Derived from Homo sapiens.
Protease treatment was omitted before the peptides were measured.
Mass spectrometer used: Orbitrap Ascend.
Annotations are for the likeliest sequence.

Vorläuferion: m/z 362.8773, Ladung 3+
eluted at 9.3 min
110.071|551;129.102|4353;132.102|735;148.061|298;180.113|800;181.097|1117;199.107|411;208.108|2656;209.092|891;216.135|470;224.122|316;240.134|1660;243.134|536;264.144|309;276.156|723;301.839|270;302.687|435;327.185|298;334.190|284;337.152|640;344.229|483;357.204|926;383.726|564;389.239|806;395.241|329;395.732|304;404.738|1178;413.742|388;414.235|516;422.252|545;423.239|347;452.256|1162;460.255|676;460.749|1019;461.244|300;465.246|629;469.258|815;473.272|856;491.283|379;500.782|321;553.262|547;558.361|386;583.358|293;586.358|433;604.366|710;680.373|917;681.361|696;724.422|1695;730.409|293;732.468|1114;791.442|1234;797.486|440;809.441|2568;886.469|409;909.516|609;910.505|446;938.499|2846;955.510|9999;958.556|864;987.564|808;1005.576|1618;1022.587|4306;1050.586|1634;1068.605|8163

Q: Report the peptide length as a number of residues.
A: Its length is 9 residues.

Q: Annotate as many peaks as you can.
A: 132.10 [y1]; 208.11 [b2-H2O]; 209.09 [b2-NH3]; 216.14 [internal-KS]; 243.13 [y2-H2O]; 302.69 [y5²⁺]; 337.15 [b3-H2O]; 344.23 [internal-KSK]; 357.20 [precursor-NH3³⁺]; 389.24 [y3]; 404.74 [b7-H2O²⁺]; 413.74 [b7²⁺]; 422.25 [y7-H2O²⁺]; 465.25 [b4-H2O]; 469.26 [b8-H2O²⁺]; 473.27 [internal-EKSK]; 553.26 [b5-NH3]; 586.36 [y5-H2O]; 604.37 [y5]; 680.37 [b6-H2O]; 681.36 [b6-NH3]; 732.47 [y6]; 938.50 [b8-NH3]; 958.56 [y8]

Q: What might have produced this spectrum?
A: QPEKSKKEL
Est. probability: 99%

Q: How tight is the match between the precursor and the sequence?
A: Against the calculated m/z of 362.8766, the error is +1.8 ppm.